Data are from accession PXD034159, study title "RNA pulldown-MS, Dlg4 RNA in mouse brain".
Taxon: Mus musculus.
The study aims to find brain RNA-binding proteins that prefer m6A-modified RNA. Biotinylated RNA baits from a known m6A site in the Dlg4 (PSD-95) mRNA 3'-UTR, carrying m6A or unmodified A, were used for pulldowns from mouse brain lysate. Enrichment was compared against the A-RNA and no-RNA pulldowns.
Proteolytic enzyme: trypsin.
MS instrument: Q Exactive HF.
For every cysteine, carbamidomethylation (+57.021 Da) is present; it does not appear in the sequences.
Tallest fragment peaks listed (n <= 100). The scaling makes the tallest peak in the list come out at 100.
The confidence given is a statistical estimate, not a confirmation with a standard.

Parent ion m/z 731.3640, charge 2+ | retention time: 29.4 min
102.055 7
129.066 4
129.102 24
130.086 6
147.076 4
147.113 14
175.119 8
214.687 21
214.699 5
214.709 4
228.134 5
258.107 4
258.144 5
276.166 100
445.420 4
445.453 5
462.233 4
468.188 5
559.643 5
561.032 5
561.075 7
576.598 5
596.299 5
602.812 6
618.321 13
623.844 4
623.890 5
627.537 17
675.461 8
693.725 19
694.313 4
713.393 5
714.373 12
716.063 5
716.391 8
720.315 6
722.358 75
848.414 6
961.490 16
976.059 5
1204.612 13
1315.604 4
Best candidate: EQDKLKEEWEK [0.99]
PTMs: none
Calculated monoisotopic mass: 1460.7147 Da
Error: -0.9 ppm
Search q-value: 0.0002
From protein: LIM and calponin homology domains-containing protein 1 (Limch1, Q3UH68)
Position in protein: 795-805
Species: Mus musculus
Observed mass: 1460.713 Da
Residues the ladder does not order: E1-Q2, D3-K4, W9-E10
Peak assignments: 147.11 (y1), 462.23 (y3), 720.32 (y5), 848.41 (y6), 961.49 (y7), 1204.61 (y9), 602.81 (y9^2), 258.11 (b2), 1315.60 (b10), 129.10 (y1-H2O), 130.09 (y1-NH3), 258.14 (y2-H2O), 596.30 (b5-H2O), 102.06 (a1), 722.36 (precursor-H2O^2)